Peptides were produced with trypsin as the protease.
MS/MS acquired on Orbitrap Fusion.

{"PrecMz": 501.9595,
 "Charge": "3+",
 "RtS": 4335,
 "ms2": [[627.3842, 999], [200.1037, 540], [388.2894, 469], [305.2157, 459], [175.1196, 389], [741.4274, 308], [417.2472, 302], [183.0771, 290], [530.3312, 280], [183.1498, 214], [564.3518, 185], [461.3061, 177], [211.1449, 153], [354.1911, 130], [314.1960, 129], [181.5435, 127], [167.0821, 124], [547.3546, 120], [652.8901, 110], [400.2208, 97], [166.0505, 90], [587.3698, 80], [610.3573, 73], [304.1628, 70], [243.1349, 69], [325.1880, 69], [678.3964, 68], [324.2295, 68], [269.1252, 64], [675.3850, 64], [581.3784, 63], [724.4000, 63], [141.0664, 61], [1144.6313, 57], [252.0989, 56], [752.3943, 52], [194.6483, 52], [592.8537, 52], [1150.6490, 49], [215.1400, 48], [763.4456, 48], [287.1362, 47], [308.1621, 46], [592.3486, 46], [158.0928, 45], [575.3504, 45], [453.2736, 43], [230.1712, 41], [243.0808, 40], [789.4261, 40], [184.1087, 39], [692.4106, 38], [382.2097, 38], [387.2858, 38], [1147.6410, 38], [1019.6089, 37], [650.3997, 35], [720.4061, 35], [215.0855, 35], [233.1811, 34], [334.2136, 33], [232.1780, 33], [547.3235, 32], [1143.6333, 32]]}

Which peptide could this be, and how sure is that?
AQMK(+304.21)NPILER
Match probability: 0.99

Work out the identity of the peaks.
158.0928: y1-NH3+, 175.1196: y1+, 183.0771: b2-NH3+, 183.1498: PI-CO internal, 200.1037: b2+, 211.1449: PI internal, 215.1400: LE-CO internal, 243.1349: LE internal, 287.1362: y2-NH3+, 304.1628: y2+, 305.2157: intact tag, 314.1960: y5++, 324.2295: PIL internal, 325.1880: NPI internal, 400.2208: y3-NH3+, 417.2472: y3+, 453.2736: PILE internal, 530.3312: y4+, 547.3546: K(+304.21)N internal, 564.3518: MK(+304.21) internal, 587.3698: y7++, 592.3486: b8-NH3++, 592.8537: b8-NH3++ isotope, 610.3573: y5-NH3+, 627.3842: y5+, 652.8901: y8++, 678.3964: MK(+304.21)N internal, 692.4106: QMK(+304.21) internal, 724.4000: y6-NH3+, 741.4274: y6+, 763.4456: b4+

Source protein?
Syntaxin-binding protein 1 (Stxbp1, O08599), residues 162 to 171.

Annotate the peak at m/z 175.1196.
The identity of the m/z 175.1196 peak is y1+: the last residue (R), charge 1+.

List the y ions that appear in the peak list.
y1, y2, y3, y4, y5, y6, y7 and y8.

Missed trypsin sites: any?
1, C-terminal to K4.